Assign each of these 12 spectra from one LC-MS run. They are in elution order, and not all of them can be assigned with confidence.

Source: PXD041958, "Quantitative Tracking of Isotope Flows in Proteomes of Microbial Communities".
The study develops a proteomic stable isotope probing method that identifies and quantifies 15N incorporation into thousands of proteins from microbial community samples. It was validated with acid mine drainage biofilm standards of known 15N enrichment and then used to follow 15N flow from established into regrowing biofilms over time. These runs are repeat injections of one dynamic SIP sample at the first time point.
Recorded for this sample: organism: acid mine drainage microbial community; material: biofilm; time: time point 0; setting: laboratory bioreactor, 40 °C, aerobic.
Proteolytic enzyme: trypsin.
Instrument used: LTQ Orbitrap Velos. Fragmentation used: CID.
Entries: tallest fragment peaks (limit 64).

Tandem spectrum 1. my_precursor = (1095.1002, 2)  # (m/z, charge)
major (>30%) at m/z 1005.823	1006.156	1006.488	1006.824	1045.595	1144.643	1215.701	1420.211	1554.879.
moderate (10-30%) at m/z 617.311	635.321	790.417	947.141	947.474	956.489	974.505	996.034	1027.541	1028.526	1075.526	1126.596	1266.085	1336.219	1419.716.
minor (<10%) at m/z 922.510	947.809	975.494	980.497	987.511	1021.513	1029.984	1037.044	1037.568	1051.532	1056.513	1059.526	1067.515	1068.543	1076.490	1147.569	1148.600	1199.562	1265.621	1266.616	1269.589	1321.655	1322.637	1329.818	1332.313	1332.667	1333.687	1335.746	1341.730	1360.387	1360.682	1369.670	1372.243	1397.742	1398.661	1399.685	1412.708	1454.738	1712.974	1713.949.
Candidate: VVFMGTPQ[+0.9840]IAVPFLEALVEK (fairly confident, 85%)
Precursor error: +0.2 ppm
Matched intensity: 37%
Bonds covered: 5 of 19
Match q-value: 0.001
Fragment matches: y9 at 1045.595; y11 +AV at 1215.701; y14 +PQ[+0.9840]I at 1554.879; y17++ +MGT at 922.510; y18++ +F at 996.034; b6 at 635.321; b9 +PQ[+0.9840]I at 974.505; y18-NH3++ at 987.511; y19-NH3++ at 1037.044; b6-H2O at 617.311; b9-H2O at 956.489; b10-H2O at 1027.541; b10-NH3 at 1028.526; b11-H2O at 1126.596

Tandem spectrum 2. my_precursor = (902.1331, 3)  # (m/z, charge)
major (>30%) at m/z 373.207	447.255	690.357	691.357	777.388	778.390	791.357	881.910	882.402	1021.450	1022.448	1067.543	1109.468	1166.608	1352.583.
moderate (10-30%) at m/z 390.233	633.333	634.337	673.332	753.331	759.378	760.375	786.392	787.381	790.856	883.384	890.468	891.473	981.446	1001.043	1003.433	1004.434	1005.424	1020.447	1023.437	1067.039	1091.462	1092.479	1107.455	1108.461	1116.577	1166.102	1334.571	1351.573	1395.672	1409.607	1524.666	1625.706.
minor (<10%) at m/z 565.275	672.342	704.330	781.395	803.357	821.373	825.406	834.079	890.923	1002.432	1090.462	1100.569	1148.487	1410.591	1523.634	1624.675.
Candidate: none found

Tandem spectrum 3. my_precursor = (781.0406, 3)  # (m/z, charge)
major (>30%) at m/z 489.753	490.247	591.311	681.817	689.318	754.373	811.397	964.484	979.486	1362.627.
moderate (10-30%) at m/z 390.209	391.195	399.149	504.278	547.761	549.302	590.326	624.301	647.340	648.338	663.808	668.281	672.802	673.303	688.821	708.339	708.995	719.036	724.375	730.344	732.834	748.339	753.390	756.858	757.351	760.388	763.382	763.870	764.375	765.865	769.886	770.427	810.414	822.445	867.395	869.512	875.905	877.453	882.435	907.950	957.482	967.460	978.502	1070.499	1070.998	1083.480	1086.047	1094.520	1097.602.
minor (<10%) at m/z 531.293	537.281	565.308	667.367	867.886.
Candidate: LSSGYRVNSPADDPAGYSISQ[+0.9840]R (fairly confident, 95%)
Precursor error: +0.7 ppm
Matched intensity: 61%
Bonds covered: 11 of 21
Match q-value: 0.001
Fragment matches: y3 +SQ[+0.9840]R at 391.195; y4 +I at 504.278; y5 +S at 591.311; y6 +Y at 754.373; y7 +G at 811.397; y8 +A at 882.435; y9 +P at 979.486; y9++ at 490.247; y10 +D at 1094.520; y10++ at 547.761; y13++ +PAD at 689.318; y14++ +S at 732.834; y20++ at 1070.998; b8 at 877.453; b9 +S at 964.484; b12++ +PAD at 624.301; b13 +D at 1362.627; b13++ at 681.817; b14++ +P at 730.344; b15++ +A at 765.865; b17++ +GY at 875.905; b13-NH3++ at 673.303; b15-H2O++ at 756.858; b15-NH3++ at 757.351; b17-NH3++ at 867.395; b19-NH3++ at 967.460; internal PADD at 399.149

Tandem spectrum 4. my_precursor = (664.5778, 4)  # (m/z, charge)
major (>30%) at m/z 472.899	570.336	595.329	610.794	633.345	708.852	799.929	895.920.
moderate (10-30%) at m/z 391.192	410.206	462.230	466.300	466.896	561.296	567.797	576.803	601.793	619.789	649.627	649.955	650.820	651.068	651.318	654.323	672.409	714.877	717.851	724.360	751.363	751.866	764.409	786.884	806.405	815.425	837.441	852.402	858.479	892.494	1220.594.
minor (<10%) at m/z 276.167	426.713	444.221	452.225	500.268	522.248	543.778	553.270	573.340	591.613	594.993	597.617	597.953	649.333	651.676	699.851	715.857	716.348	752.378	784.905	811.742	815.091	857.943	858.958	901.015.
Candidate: IGAFALVGEGSAM[+15.9949]PVGGGTNPTTTYNR as its M+1 isotope (fairly confident, 90%)
Matched intensity: 19%
Bonds covered: 9 of 26
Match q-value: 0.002
Fragment matches: y3 +YNR at 452.225; y4 +T at 553.270; y5 +T at 654.323; y7++ +PT at 426.713; y12++ at 619.789; y14++ +PV at 717.851; b6 at 573.340; b7 +V at 672.409; b9 +GE at 858.479; b13 at 1220.594; y12-H2O++ at 610.794; y14-H2O++ at 708.852

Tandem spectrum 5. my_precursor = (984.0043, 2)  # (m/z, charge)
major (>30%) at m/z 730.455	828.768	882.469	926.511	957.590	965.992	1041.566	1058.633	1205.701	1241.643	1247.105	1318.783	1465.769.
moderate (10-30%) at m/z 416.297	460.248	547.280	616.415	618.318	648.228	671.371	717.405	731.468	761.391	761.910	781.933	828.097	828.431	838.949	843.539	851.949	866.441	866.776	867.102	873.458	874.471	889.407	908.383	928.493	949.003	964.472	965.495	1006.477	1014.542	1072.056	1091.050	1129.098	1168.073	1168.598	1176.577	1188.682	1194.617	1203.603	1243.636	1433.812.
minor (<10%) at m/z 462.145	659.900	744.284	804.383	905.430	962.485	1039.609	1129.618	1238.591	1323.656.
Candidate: AMSNEDLFTNLNTVLKR as its M+1 isotope (confident, 99%)
Matched intensity: 38%
Bonds covered: 12 of 16
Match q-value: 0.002
Fragment matches: y3 +LKR at 416.297; y5 +TV at 616.415; y6 +N at 730.455; y7 +L at 843.539; y8 +N at 957.590; y9 +T at 1058.633; y10 +F at 1205.701; y11 +L at 1318.783; y11++ at 659.900; y12 +D at 1433.812; y12++ at 717.405; y13++ +E at 781.933; y14++ +N at 838.949; y15++ +S at 882.469; b6 at 648.228; b8 +LF at 908.383; y10-NH3 at 1188.682; y15-H2O++ at 873.458; b7-NH3 at 744.284

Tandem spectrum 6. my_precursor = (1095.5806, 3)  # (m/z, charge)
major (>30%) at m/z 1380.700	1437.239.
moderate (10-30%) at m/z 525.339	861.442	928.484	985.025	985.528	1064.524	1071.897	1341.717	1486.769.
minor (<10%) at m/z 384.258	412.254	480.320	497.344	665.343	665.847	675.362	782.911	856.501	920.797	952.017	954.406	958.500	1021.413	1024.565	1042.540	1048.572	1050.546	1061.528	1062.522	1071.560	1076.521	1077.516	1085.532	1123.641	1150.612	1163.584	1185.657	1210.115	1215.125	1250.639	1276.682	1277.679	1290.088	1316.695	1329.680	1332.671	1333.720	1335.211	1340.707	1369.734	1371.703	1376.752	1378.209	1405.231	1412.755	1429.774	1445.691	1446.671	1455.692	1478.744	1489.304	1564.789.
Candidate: AAGLVLPYAEVTMIPQTTVPLEGKEAQ[+0.9840]AMVR (tentative, 55%)
Fragment matches: y12 at 1329.680; y12++ at 665.343; y17++ at 928.484; y18++ +I at 985.025; y19++ +M at 1050.546; y21++ +VT at 1150.612; y22++ +E at 1215.125; y23++ +A at 1250.639; y25++ +PY at 1380.700; y26++ +L at 1437.239; y27++ +V at 1486.769; y30+++ +AGL at 1071.897; b5 at 412.254; b6 +L at 525.339; b9 +PYA at 856.501; b10 +E at 985.528; b12 +VT at 1185.657; b13 +M at 1316.695; b14 +I at 1429.774; b26++ at 1340.707; b27++ +Q[+0.9840] at 1405.231; y25-H2O++ at 1371.703; a5 at 384.258; a6 at 497.344; y12++ M+1 at 665.847

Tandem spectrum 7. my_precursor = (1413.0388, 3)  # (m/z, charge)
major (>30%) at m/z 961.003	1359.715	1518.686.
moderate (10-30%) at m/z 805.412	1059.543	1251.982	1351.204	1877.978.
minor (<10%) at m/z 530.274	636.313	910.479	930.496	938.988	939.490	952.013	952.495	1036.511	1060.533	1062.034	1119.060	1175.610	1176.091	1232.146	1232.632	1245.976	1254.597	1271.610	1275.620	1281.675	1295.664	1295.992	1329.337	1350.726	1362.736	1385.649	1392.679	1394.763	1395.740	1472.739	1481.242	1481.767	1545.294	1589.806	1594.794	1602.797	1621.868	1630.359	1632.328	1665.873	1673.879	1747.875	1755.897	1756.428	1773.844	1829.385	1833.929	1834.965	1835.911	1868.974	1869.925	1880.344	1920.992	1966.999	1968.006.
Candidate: SYTMPFYSGLKQN[+0.9840]GVVLINSDTPIPLQPDEVRELEER as its M+1 isotope (fairly confident, 90%)
Matched intensity: 74%
Bonds covered: 19 of 36
Fragment matches: y7 at 930.496; y8 +E at 1059.543; y8++ at 530.274; y10 +PD at 1271.610; y10++ at 636.313; y13++ +PLQ at 805.412; y15++ +PI at 910.479; y16 +T at 1920.992; y16++ at 961.003; y18++ +SD at 1062.034; y19++ +N at 1119.060; y20++ +I at 1175.610; y21++ +L at 1232.146; y22++ +V at 1281.675; y24++ +GV at 1359.715; y26++ +QN[+0.9840] at 1481.242; y27++ +K at 1545.294; y29++ +GL at 1630.359; y30++ +S at 1673.879; y34+++ at 1295.664; y35+++ +T at 1329.337; b11 at 1275.620; b13 +QN[+0.9840] at 1518.686; b16 +GVV at 1773.844; b35++ at 1966.999; y10-NH3 at 1254.597; y16-H2O++ at 952.013; y16-NH3++ at 952.495; y24-H2O++ at 1350.726; y24-NH3++ at 1351.204; y26-NH3++ at 1472.739; y29-NH3++ at 1621.868; y33-NH3++ at 1868.974; b12-H2O at 1385.649; b17-NH3 at 1869.925; y34+++ M+1 at 1295.992

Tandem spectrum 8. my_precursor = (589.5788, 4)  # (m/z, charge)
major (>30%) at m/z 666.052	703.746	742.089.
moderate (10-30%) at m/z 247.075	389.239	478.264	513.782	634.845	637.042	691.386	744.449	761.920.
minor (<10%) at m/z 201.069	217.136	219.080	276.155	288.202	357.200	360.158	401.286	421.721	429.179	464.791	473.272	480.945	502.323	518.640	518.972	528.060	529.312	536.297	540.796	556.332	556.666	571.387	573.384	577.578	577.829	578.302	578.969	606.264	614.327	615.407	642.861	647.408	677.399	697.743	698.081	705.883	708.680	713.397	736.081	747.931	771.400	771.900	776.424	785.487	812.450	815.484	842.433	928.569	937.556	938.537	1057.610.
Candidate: MDLSEILIRPIQ[+0.9840]TEKADILR (fairly confident, 95%)
Precursor error: -0.8 ppm
Matched intensity: 56%
Bonds covered: 11 of 19
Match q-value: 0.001
Fragment matches: y2 +LR at 288.202; y3 +I at 401.286; y8++ at 473.272; y11++ +PIQ[+0.9840] at 642.861; y12+++ +R at 480.945; y13+++ +I at 518.640; y14+++ +L at 556.332; y16+++ +EI at 637.042; y17+++ +S at 666.052; y18+++ +L at 703.746; y18++++ at 528.060; y19+++ +D at 742.089; b2 +MD at 247.075; b3 +L at 360.158; b9++ at 536.297; b12++ +PIQ[+0.9840] at 705.883; b4-H2O at 429.179; a2 at 219.080; y13+++ M+1 at 518.972; y14+++ M+1 at 556.666

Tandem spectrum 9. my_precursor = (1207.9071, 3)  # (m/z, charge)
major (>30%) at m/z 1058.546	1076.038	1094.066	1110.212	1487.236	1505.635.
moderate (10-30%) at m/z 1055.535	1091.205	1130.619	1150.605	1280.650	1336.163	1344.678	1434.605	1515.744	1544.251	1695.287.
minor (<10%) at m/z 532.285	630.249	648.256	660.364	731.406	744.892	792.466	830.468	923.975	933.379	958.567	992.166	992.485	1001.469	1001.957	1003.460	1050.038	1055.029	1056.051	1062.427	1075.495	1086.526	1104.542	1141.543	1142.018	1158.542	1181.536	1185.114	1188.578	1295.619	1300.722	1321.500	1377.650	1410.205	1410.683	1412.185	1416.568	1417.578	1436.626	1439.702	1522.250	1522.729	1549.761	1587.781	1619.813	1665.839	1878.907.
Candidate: YEGPSGGPGMQEMLAPTANLMGMGLGDKVALVTDGR as its M+1 isotope (confident, 99%)
Matched intensity: 71%
Bonds covered: 22 of 35
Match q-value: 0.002
Fragment matches: y6 at 660.364; y7 +A at 731.406; y8 +V at 830.468; y9 +K at 958.567; y11 +GD at 1130.619; y13 +GL at 1300.722; y15++ +GM at 744.892; y16 +M at 1619.813; y18++ +NL at 923.975; y21++ +PTA at 1058.546; y22++ +A at 1094.066; y23++ +L at 1150.605; y25++ +EM at 1280.650; y26++ +Q at 1344.678; y27++ +M at 1410.205; y29++ +PG at 1487.236; y30++ +G at 1515.744; y31++ +G at 1544.251; y32++ +S at 1587.781; y33+++ +P at 1091.205; y34+++ +G at 1110.212; b7 at 648.256; b10 +PGM at 933.379; b13 +QEM at 1321.500; b14 +L at 1434.605; b15 +A at 1505.635; b34++ at 1695.287; y21-NH3++ at 1050.038; y26-NH3++ at 1336.163; b7-H2O at 630.249; b14-H2O at 1416.568; b14-NH3 at 1417.578

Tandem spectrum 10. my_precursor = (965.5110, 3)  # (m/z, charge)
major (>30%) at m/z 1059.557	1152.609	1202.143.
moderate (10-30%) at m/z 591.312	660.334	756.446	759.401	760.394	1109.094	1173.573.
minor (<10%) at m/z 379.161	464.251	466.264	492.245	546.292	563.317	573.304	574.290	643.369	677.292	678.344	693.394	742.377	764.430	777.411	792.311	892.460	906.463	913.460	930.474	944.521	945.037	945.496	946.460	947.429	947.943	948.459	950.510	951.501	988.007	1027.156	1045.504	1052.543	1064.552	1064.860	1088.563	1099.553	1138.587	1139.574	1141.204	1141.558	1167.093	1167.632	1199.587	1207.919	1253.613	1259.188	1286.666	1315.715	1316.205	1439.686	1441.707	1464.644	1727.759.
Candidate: YTNLVSVPIAFDDAQ[+0.9840]VIYNIPGLDKK (doubtful, 30%); alternatively YTNLVSVPIAFDDAQVIYN[+0.9840]IPGLDKK (doubtful, 20%)
The peaks do not settle the modification site.
Fragment matches under the best match: y19++ at 1059.557; y20++ +V at 1109.094; y21++ +S at 1152.609; y22++ +V at 1202.143; y24++ +NL at 1315.715; b3 +YTN at 379.161; b4 +L at 492.245; b5 +V at 591.312; b6 +S at 678.344; b7 +V at 777.411; b5-H2O at 573.304; b5-NH3 at 574.290; b6-H2O at 660.334; b7-H2O at 759.401; b7-NH3 at 760.394; a4 at 464.251; a5 at 563.317

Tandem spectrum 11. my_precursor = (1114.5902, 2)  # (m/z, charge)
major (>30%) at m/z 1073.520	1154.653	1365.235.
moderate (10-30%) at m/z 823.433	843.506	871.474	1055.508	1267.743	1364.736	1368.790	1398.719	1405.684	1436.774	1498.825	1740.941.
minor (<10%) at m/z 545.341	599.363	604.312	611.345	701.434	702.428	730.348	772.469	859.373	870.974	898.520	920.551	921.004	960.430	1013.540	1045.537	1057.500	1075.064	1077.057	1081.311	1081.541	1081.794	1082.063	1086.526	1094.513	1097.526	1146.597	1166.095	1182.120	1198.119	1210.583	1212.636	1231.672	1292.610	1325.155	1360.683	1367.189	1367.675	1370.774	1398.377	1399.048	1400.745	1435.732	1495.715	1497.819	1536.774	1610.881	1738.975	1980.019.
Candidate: MEEVGALETLPDVAAGVVALSR as its M+1 isotope (fairly confident, 90%)
Matched intensity: 42%
Bonds covered: 10 of 21
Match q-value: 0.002
Fragment matches: y5 at 545.341; y7 +GV at 701.434; y8 +A at 772.469; y9 +A at 843.506; y12 +PDV at 1154.653; y13 +L at 1267.743; y14 +T at 1368.790; y15 +E at 1497.819; y16 +L at 1610.881; y18 +GA at 1738.975; b7 at 730.348; b8 +E at 859.373; b9 +T at 960.430; b10 +L at 1073.520; b10-H2O at 1055.508; y15 M+1 at 1498.825

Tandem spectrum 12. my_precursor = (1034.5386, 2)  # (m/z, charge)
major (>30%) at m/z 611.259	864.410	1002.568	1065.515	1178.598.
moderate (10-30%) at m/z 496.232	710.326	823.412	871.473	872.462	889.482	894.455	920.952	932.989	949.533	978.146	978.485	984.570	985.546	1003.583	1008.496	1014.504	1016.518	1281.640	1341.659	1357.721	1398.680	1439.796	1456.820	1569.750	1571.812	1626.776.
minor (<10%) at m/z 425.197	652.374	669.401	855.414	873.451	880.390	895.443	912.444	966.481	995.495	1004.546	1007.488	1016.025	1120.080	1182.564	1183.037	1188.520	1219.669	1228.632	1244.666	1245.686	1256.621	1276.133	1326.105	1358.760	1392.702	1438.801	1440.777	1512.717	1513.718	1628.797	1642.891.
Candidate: ILITGGNGYIGNALVDAFCR as its M+1 isotope (confident, 99%)
Matched intensity: 71%
Bonds covered: 16 of 19
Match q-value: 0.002
Fragment matches: y3 +FCR at 425.197; y4 +A at 496.232; y5 +D at 611.259; y6 +V at 710.326; y7 +L at 823.412; y8 +A at 894.455; y9 +N at 1008.496; y10 +G at 1065.515; y11 +I at 1178.598; y12 +Y at 1341.659; y13 +G at 1398.680; y14 +N at 1512.717; y15 +G at 1569.750; y16 +G at 1626.776; y17++ +T at 864.410; y18++ +I at 920.952; b7 at 669.401; b9 +GY at 889.482; b10 +I at 1002.568; b13 +GNA at 1244.666; b14 +L at 1357.721; b15 +V at 1456.820; b16 +D at 1571.812; b17 +A at 1642.891; y17-H2O++ at 855.414; y18-NH3++ at 912.444; b7-NH3 at 652.374; b9-H2O at 871.473; b9-NH3 at 872.462; b10-H2O at 984.570; b10-NH3 at 985.546; b15-H2O at 1438.801; b15-NH3 at 1439.796; y14 M+1 at 1513.718